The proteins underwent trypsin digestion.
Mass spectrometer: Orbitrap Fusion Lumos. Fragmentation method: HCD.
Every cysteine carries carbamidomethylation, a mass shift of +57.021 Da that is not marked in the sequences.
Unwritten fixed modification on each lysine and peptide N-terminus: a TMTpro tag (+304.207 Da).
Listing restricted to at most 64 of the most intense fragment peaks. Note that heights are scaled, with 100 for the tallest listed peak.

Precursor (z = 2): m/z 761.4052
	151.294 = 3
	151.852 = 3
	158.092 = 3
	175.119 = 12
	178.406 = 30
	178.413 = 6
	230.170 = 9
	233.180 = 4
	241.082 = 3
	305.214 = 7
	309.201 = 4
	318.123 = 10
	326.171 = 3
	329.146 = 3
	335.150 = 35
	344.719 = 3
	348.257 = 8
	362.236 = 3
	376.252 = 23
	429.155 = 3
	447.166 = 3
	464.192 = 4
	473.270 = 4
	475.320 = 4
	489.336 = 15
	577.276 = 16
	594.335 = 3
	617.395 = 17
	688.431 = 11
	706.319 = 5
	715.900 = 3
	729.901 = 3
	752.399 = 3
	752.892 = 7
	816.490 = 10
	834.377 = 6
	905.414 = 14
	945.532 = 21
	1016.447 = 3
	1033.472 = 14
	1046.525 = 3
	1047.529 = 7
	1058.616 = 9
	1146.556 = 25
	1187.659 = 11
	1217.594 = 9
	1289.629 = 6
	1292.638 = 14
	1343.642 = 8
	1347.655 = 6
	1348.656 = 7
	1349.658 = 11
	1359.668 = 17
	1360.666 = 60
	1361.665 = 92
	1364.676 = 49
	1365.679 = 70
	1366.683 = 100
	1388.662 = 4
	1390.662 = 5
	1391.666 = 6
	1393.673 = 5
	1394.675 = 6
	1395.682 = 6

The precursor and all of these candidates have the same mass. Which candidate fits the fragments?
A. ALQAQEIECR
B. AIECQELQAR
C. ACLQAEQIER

A: ALQAQEIECR. A count of matched b and y ions gives 17 for A, 5 for B and 3 for C.

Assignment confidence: very strong
What each peak is:
mz,ion
158.092,y1-NH3
175.119,y1
305.214,cleaved tag
318.123,y2-NH3
329.146,internal AQE
335.150,y2
348.257,a1
376.252,b1
447.166,y3-NH3
464.192,y3
489.336,b2
577.276,y4
617.395,b3
688.431,b4
706.319,y5
752.399,prec-H2O(2+)
752.892,prec-NH3(2+)
816.490,b5
834.377,y6
905.414,y7
945.532,b6
1016.447,y8-NH3
1033.472,y8
1058.616,b7
1146.556,y9
1187.659,b8